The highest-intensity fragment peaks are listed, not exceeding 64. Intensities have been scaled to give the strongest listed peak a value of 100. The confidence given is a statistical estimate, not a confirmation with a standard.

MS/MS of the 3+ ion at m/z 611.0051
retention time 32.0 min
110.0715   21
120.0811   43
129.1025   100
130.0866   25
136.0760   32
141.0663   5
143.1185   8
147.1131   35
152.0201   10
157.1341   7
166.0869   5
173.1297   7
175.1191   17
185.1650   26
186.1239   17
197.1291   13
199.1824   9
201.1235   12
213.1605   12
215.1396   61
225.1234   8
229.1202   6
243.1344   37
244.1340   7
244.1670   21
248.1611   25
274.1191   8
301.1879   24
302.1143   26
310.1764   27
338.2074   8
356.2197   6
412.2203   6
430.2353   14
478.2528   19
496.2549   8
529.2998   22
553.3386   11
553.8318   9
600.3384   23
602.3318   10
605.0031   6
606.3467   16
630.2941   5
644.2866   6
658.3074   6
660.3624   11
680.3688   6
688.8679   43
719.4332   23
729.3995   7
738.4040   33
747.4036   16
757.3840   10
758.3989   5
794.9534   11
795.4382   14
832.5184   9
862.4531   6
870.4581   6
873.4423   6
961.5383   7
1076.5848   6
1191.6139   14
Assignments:
y1 +K	147.1131
y2 +T	248.1611
y4 +TE	478.2528
y5 +K	606.3467
y6 +L	719.4332
y7 +I	832.5184
y9 +DE	1076.5848
y10 +D	1191.6139
y11++ +K	660.3624
y12++ +G	688.8679
y13++ +V	738.4040
y14++ +I	794.9534
b2 +EL	243.1344
b3 +I	356.2197
b8	870.4581
y1-H2O	129.1025
y1-NH3	130.0866
y13-H2O++	729.3995
b2-H2O	225.1234
b3-H2O	338.2074
a2	215.1396
parent-H2O+++	605.0031
Proposed peptide: ELIVGKDDEILKTETK
P(correct): 99%
Modified residues: none; Theoretical neutral mass: 1829.9986 Da; Intensity explained: 48%; Bonds covered: 13 of 15; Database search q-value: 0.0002; Measured neutral mass: 1829.993 Da; Residues whose order the peaks leave open: E1-L2, T13-E14

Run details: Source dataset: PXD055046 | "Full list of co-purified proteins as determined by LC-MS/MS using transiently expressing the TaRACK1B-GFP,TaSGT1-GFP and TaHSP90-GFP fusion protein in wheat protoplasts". The sample is from Triticum aestivum. Experimental condition: material: protoplasts; genotype: transient expression of TaSGT1-GFP; treatment: bait TaSGT1-GFP; time: 16 h after transfection; extract: immunoprecipitation eluate. Digestion of the proteins employed trypsin. The fragments were produced by HCD.